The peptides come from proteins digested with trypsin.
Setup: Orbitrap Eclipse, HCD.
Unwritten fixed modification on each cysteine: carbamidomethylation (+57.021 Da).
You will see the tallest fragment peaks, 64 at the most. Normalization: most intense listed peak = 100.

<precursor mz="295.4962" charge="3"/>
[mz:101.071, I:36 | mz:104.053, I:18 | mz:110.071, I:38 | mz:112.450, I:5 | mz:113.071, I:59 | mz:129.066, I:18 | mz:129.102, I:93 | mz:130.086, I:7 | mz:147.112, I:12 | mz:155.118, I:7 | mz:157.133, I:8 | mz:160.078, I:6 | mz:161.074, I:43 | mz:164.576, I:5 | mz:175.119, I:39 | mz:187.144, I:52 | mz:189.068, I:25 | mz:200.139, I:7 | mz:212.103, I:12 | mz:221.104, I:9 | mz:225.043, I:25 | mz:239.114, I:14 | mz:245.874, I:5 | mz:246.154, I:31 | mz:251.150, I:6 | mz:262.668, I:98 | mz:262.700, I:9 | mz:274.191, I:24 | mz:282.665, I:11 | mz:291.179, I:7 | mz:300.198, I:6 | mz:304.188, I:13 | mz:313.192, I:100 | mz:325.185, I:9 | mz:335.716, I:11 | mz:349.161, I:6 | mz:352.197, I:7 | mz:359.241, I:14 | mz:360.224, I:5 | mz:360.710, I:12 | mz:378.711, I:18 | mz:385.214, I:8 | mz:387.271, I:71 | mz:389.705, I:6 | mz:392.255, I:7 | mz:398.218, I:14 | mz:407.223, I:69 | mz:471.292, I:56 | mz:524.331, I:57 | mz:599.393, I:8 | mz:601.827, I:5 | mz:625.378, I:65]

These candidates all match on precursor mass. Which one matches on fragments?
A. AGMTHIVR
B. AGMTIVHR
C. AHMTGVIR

A, AGMTHIVR. Counting the matched b and y ions gives 10 for A, 8 for B and 4 for C.

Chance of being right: 0.99
Fragment assignments: 175.119 is y_1 | 274.191 is y_2 | 387.271 is y_3 | 524.331 is y_4 | 262.668 is y_4++ | 625.378 is y_5 | 313.192 is y_5++ | 378.711 is y_6++ | 407.223 is y_7++ | 129.066 is b_2 | 304.188 is y_5-H2O++ | 398.218 is y_7-H2O++ | 101.071 is a_2 | 161.074 is GM-CO internal | 189.068 is GM internal | 221.104 is TH-H2O internal | 239.114 is TH internal | 251.150 is HI internal | 352.197 is THI internal | 104.053 is imm M | 110.071 is imm H